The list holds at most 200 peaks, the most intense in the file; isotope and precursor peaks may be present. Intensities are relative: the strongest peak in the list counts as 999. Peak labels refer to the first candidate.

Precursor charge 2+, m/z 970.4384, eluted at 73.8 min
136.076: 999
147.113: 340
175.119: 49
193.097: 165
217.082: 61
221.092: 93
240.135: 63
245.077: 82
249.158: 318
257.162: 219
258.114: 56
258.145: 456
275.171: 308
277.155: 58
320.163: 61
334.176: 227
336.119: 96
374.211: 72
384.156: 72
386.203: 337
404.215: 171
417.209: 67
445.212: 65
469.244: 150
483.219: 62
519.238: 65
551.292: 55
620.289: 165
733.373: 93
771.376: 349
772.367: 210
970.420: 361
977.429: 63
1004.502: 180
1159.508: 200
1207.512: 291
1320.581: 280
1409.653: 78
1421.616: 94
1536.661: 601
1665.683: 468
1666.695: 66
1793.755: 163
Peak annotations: 147.113: y1, 275.171: y2, 404.215: y3, 519.238: y4, 620.289: y5, 733.373: y6, 1004.502: y8, 445.212: b4, 1207.512: b10, 1320.581: b11, 1421.616: b12, 1536.661: b13, 1665.683: b14, 1793.755: b15, 257.162: y2-18, 258.145: y2-17, 386.203: y3-18, 193.097: GY-28 internal, 217.082: TD internal, 221.092: GY internal, 245.077: DE internal, 334.176: LGY internal, 336.119: GYD internal, 136.076: Imm-Y, 1666.695: b14 M+1
Best match: [Gln->pyro-Glu]-QLGYDNFDRDLTDEQK
ID confidence: 0.99
Not ruled out: none found
Modified residues: cyclisation to pyroglutamate on the N-terminus | Theoretical neutral mass: 1938.8595 Da

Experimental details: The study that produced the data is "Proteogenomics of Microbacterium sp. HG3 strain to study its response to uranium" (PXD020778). The sample material stems from Microbacterium sp. Recorded for this sample: strain: HG3. enzyme=trypsin. Data were collected on Q Exactive HF.